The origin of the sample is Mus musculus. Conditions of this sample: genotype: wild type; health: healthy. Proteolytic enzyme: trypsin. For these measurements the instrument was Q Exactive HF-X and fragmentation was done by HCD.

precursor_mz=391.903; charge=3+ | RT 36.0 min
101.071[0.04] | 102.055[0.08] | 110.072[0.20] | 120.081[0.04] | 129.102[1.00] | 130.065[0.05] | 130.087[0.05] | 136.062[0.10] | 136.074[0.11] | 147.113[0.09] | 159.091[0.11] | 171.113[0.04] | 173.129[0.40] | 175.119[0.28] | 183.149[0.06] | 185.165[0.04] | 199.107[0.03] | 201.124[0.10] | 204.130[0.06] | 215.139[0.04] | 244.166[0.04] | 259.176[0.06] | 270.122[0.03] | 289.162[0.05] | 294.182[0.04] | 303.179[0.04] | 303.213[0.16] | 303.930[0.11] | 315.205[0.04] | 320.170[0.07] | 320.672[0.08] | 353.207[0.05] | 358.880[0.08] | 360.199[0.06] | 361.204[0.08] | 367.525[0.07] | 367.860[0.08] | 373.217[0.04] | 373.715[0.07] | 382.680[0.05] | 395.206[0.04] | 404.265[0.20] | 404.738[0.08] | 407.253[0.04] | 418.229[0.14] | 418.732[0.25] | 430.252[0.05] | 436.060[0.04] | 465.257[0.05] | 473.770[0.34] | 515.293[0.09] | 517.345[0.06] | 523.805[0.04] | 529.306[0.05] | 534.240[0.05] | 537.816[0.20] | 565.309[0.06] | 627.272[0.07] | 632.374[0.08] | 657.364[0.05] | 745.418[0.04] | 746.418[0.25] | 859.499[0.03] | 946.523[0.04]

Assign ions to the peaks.
ion	m/z
y1	175.12
y2	303.21
y3	404.27
y4	517.35
y4++	259.18
y5	632.37
y6	746.42
y6++	373.72
y7	859.50
y7++	430.25
y8	946.52
y8++	473.77
y9++	537.82
y9+++	358.88
b3	315.21
b6	657.36
y8-NH3++	465.26
y9-NH3++	529.31
b6-NH3++	320.67

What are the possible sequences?
VKSLNDITKR
Reliability: 99%